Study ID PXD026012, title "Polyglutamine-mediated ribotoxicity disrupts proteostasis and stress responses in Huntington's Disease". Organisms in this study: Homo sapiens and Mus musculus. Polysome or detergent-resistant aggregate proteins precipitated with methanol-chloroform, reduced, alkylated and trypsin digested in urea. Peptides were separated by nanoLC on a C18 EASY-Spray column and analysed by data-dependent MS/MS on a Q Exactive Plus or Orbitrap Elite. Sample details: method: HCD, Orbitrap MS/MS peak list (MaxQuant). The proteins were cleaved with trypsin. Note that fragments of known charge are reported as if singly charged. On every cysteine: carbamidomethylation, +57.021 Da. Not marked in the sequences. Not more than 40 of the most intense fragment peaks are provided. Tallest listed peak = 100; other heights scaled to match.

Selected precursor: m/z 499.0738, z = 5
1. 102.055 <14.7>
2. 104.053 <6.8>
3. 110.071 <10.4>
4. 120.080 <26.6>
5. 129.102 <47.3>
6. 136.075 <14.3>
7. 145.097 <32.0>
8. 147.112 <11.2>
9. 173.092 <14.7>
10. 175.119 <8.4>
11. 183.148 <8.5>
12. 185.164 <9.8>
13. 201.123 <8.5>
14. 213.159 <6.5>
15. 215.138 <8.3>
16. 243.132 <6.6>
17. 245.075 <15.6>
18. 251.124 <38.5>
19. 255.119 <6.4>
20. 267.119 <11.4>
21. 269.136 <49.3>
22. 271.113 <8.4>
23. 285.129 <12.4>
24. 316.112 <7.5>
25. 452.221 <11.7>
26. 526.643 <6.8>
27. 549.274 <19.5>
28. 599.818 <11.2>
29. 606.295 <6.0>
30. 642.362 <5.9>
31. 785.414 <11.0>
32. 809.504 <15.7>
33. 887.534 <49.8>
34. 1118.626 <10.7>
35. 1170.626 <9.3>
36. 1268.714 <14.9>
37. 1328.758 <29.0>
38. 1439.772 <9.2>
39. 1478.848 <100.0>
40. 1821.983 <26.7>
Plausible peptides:
1) IVITGDADIDHDQVLVQAIKEAK | uncertain, 60%
Measured neutral mass: 2490.333 Da
Assigned peaks: 147.112 = y1+; 1478.848 = y13+; 1821.983 = y16+; 213.159 = b2+; 785.414 = b8+; 129.102 = y1-H2O+; 201.123 = y2-NH3+; 185.164 = a2+; 102.055 = immonium E; 110.071 = immonium H